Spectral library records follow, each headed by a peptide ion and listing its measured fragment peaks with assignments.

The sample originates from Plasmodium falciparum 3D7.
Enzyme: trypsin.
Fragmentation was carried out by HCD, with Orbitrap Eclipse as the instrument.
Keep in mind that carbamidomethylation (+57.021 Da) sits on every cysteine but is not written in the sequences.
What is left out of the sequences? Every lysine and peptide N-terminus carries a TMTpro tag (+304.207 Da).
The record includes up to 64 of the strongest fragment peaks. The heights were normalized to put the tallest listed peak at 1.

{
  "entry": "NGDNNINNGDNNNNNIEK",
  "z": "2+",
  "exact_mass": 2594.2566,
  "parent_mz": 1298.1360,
  "mz_array": [173.150, 179.170, 181.581, 181.588, 212.066, 229.093, 230.170, 232.177, 233.180, 248.194, 281.088, 305.215, 309.083, 326.109, 342.178, 343.136, 388.289, 391.262, 401.142, 419.258, 440.153, 451.321, 476.279, 493.307, 519.321, 562.353, 580.364, 591.307, 595.175, 629.225, 677.355, 688.324, 692.192, 693.448, 703.435, 705.350, 726.247, 774.372, 790.464, 791.399, 802.366, 807.490, 819.392, 886.471, 887.459, 904.485, 915.450, 921.534, 932.478, 1001.504, 1018.529, 1029.493, 1035.575, 1046.520, 1115.544, 1143.538, 1149.618, 1160.564, 1217.582, 1246.635, 1263.659, 1315.580, 1332.610, 1418.673],
  "intensity_array": [0.06, 0.07, 0.26, 0.28, 0.08, 0.20, 0.56, 0.09, 0.21, 0.05, 0.05, 0.52, 0.05, 0.06, 0.08, 0.07, 0.23, 0.14, 0.09, 0.47, 0.05, 0.99, 0.18, 0.07, 0.05, 0.14, 0.77, 0.76, 0.07, 0.05, 0.06, 0.06, 0.06, 0.22, 0.06, 0.45, 0.05, 0.10, 0.06, 0.25, 0.18, 0.18, 1.00, 0.05, 0.08, 0.24, 0.05, 0.14, 0.39, 0.06, 0.08, 0.08, 0.09, 0.25, 0.05, 0.07, 0.05, 0.17, 0.06, 0.06, 0.08, 0.10, 0.08, 0.07],
  "ion": ["", "", "", "", "", "internal NN", "", "", "", "", "", "whole tag", "", "", "internal NNI", "internal NNN", "", "a1", "internal GDNN", "b1", "", "y1", "b2", "", "", "y2-H2O", "y2", "b3", "", "", "a4", "b4-NH3", "", "y3", "", "b4", "", "", "y4-NH3", "a5", "b5-NH3", "y4", "b5", "", "", "a6", "b6-NH3", "y5", "b6", "", "a7", "b7-NH3", "y6", "b7", "", "b8-NH3", "y7", "b8", "b9", "y8-NH3", "y8", "b10-NH3", "b10", "y10-NH3"]
}
Match probability: 99%

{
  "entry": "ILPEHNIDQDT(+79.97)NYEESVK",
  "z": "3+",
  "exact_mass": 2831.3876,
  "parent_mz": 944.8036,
  "mz_array": [110.071, 136.075, 175.119, 181.585, 200.139, 216.098, 228.134, 230.170, 233.180, 252.109, 267.108, 305.214, 313.114, 364.161, 365.193, 388.288, 390.304, 418.298, 433.774, 447.772, 451.320, 478.203, 480.219, 490.796, 503.388, 504.793, 531.383, 547.340, 550.388, 561.335, 563.293, 564.404, 591.288, 609.844, 610.837, 618.849, 637.421, 682.878, 706.315, 729.485, 731.882, 740.392, 740.892, 748.453, 757.478, 766.464, 773.404, 782.412, 807.918, 830.424, 839.435, 877.497, 894.536, 895.507, 896.440, 906.966, 1008.580, 1009.581, 1058.568, 1121.666, 1172.612, 1236.691, 1255.645, 1256.648],
  "intensity_array": [0.57, 0.11, 0.05, 0.40, 0.06, 0.04, 0.05, 0.17, 0.08, 0.17, 0.10, 0.30, 0.04, 0.08, 0.04, 0.11, 0.27, 0.77, 0.13, 0.53, 0.85, 0.11, 0.07, 0.09, 0.05, 0.65, 1.00, 0.05, 0.24, 0.17, 0.04, 0.04, 0.07, 0.05, 0.07, 0.31, 0.36, 0.07, 0.07, 0.09, 0.06, 0.09, 0.11, 0.07, 0.74, 0.19, 0.06, 0.07, 0.05, 0.04, 0.05, 0.08, 0.10, 0.17, 0.05, 0.04, 0.08, 0.08, 0.14, 0.09, 0.08, 0.10, 0.06, 0.07],
  "ion": ["immonium H", "immonium Y", "", "", "internal NI-CO", "", "internal NI", "", "", "internal HN", "internal EH", "whole tag", "", "internal PEH", "internal HNI", "", "a1", "b1", "", "b5^2", "y1", "internal PEHN", "internal HNID", "", "a2", "b6^2", "b2", "", "y2", "b7^2", "", "", "internal PEHNI", "b8-H2O^2", "", "b8^2", "y3", "b9^2", "internal PEHNID", "a4", "b10-NH3^2", "b10^2", "b10^2 isotope", "y4-H2O", "b4", "y4", "", "", "", "", "", "y5-H2O", "b5", "y5", "", "", "b6", "b6 isotope", "y6", "b7", "y7", "b8", "y8-H3PO4", "y8-H3PO4 isotope"]
}
Match probability: 99%

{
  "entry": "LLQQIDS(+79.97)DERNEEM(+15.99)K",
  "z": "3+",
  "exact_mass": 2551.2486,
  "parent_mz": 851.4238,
  "mz_array": [181.584, 230.170, 232.177, 233.180, 242.150, 276.216, 305.215, 348.258, 370.209, 376.288, 388.288, 390.304, 418.299, 451.321, 531.383, 532.299, 534.358, 596.319, 628.318, 628.819, 631.446, 659.442, 663.401, 688.343, 688.844, 769.087, 787.501, 792.093, 797.432, 797.767, 803.770, 813.093, 818.766, 819.100, 825.104, 886.471, 900.585, 906.484, 915.474, 929.470, 930.959, 979.997, 987.001, 987.500, 1001.497, 1015.612, 1016.615, 1019.498, 1030.491, 1031.496, 1037.514, 1081.566, 1107.070, 1115.082, 1115.579, 1117.583, 1125.084, 1127.592, 1140.572, 1147.578, 1149.583, 1191.629, 1199.660, 1217.668],
  "intensity_array": [0.35, 0.18, 0.07, 0.10, 0.05, 0.06, 0.23, 0.05, 0.04, 0.05, 0.07, 0.17, 0.57, 0.16, 0.36, 0.06, 0.10, 0.27, 0.09, 0.10, 0.04, 0.21, 0.06, 0.06, 0.09, 0.04, 0.21, 0.06, 0.13, 1.00, 0.16, 0.05, 0.04, 0.46, 0.09, 0.04, 0.09, 0.05, 0.10, 0.06, 0.05, 0.07, 0.04, 0.06, 0.10, 0.09, 0.09, 0.06, 0.04, 0.06, 0.06, 0.05, 0.10, 0.12, 0.32, 0.28, 0.07, 0.06, 0.04, 0.08, 0.09, 0.04, 0.17, 0.04],
  "ion": ["", "", "", "", "", "", "whole tag", "", "internal LQQ", "", "", "a1", "b1", "y1", "b2", "", "y2-CH4SO", "y7-CH4SO^2", "y7^2", "y7^2 isotope", "a3", "b3", "y3-CH4SO", "", "", "", "b4", "", "", "", "", "", "precursor-H3PO4^3", "", "", "", "b5", "y5-CH4SO", "", "", "", "", "", "", "", "b6", "b6 isotope", "", "", "", "", "", "", "", "", "", "", "", "", "", "", "y7-CH4SO", "b8-H3PO4", ""]
}
Match probability: 99%

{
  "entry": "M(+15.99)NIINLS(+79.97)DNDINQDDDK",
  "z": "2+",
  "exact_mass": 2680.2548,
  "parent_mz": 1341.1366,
  "mz_array": [110.071, 136.076, 173.149, 175.156, 179.170, 181.583, 200.139, 226.082, 228.134, 230.170, 232.177, 233.180, 243.108, 248.194, 276.216, 297.155, 305.215, 324.130, 341.219, 360.257, 388.252, 388.288, 405.278, 419.258, 431.258, 448.285, 451.321, 452.250, 474.300, 502.295, 503.275, 527.210, 538.299, 566.294, 566.348, 587.385, 615.380, 651.383, 663.361, 679.378, 681.375, 700.469, 728.464, 737.311, 792.461, 796.402, 798.490, 842.507, 906.505, 924.460, 928.597, 955.589, 1022.478, 1038.503, 1049.479, 1139.638, 1151.592, 1152.589, 1252.134, 1369.703, 1380.658, 1381.660, 1565.705, 1900.588],
  "intensity_array": [0.07, 0.06, 0.08, 0.06, 0.10, 0.55, 0.07, 0.05, 0.15, 0.44, 0.13, 0.25, 0.06, 0.06, 0.13, 0.06, 0.97, 0.05, 0.07, 0.14, 0.39, 0.40, 0.08, 0.11, 0.06, 0.19, 1.00, 0.24, 0.14, 0.98, 0.09, 0.05, 0.13, 0.41, 0.52, 0.69, 0.81, 0.33, 0.06, 0.40, 0.44, 0.10, 0.47, 0.08, 0.19, 0.27, 0.06, 0.39, 0.12, 0.14, 0.05, 0.11, 0.06, 0.29, 0.06, 0.09, 0.08, 0.13, 0.05, 0.12, 0.08, 0.08, 0.06, 0.07],
  "ion": ["", "", "", "", "", "", "", "", "", "", "", "", "", "", "", "", "whole tag", "", "internal NII", "", "", "", "", "", "", "", "y1", "b1", "", "b2-CH4SO", "", "", "a2", "b2", "y2", "", "b3-CH4SO", "a3", "y3-H2O", "b3", "y3", "", "b4-CH4SO", "", "b4", "y4", "", "b5-CH4SO", "b5", "y5", "", "b6-CH4SO", "", "y6", "y15-H2O^2", "", "y7", "", "", "", "y9", "y9 isotope", "", ""]
}
Match probability: 99%

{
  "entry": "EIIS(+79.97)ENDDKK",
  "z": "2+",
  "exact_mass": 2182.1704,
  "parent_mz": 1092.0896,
  "mz_array": [110.071, 115.087, 169.134, 173.150, 176.160, 181.581, 181.588, 197.129, 214.155, 226.118, 230.170, 232.177, 233.180, 241.082, 248.194, 258.108, 305.215, 355.161, 388.289, 406.263, 433.274, 434.258, 451.321, 519.348, 547.342, 632.432, 660.427, 713.397, 722.489, 723.485, 727.500, 728.507, 729.448, 729.499, 803.495, 826.981, 836.400, 858.493, 883.624, 998.651, 1005.495, 1034.106, 1043.106, 1052.108, 1087.560, 1105.564, 1106.571, 1113.678, 1182.575, 1202.587, 1220.601, 1227.718, 1356.764, 1425.782, 1538.870, 1651.948, 1652.930, 1763.961, 1907.050, 1911.054, 1912.058, 1923.072, 1924.069, 1928.070],
  "intensity_array": [0.09, 0.05, 0.05, 0.04, 0.05, 0.20, 0.25, 0.06, 0.06, 0.08, 0.45, 0.09, 0.12, 0.06, 0.04, 0.04, 0.44, 0.05, 0.30, 0.21, 0.06, 1.00, 0.36, 0.14, 0.62, 0.07, 0.23, 0.04, 0.04, 0.08, 0.05, 0.06, 0.12, 0.04, 0.04, 0.06, 0.04, 0.09, 0.50, 0.29, 0.04, 0.04, 0.73, 0.15, 0.16, 0.05, 0.05, 0.08, 0.05, 0.22, 0.07, 0.08, 0.04, 0.11, 0.10, 0.09, 0.06, 0.04, 0.05, 0.04, 0.06, 0.05, 0.17, 0.14],
  "ion": ["", "", "", "", "", "", "", "", "", "", "", "", "", "", "", "", "whole tag", "", "", "a1", "", "b1", "y1", "a2", "b2", "a3", "b3", "y7-H3PO4^2", "", "", "", "", "b4-H3PO4", "", "", "", "", "b5-H3PO4", "y2", "y3", "", "", "precursor-H3PO4^2", "", "b7-H3PO4", "", "", "y4", "", "b8-H3PO4", "", "y5", "y6", "y7-H3PO4", "y8-H3PO4", "y9-H3PO4", "", "", "", "", "", "", "", ""]
}
Match probability: 99%